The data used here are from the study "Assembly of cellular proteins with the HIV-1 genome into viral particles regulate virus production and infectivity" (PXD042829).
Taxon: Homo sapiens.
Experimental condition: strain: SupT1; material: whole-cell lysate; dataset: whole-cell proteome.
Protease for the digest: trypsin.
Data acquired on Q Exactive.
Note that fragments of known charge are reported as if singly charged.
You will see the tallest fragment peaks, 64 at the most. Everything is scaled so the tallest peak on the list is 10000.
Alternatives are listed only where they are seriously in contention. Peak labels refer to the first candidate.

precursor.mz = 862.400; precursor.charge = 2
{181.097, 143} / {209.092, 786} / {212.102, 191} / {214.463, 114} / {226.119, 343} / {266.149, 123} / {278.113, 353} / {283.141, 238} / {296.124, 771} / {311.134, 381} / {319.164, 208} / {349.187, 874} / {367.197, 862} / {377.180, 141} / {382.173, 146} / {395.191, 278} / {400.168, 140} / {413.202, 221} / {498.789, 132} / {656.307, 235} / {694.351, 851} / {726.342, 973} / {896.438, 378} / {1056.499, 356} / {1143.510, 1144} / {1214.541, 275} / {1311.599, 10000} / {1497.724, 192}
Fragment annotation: b(2)-H2O 209.092; b(3)-H2O 296.124; b(4)-H2O 395.191; b(4) 413.202; y(12)(2+) 656.307; y(6) 726.342; y(8) 896.438; y(9) 1056.499; y(10) 1143.510; y(11) 1214.541; y(12) 1311.599; y(14) 1497.724
Peptide: EPSVPASC[+57.0215]AVSATYER
Assignment confidence: 90%
Modified residues: carbamidomethylation on C8
Elemental formula: C72H114N20O27S
Monoisotopic mass: 1722.7883 Da
Matched intensity: 75%
Cleavages seen: 7 of 15
Precursor neutral mass: 1722.785 Da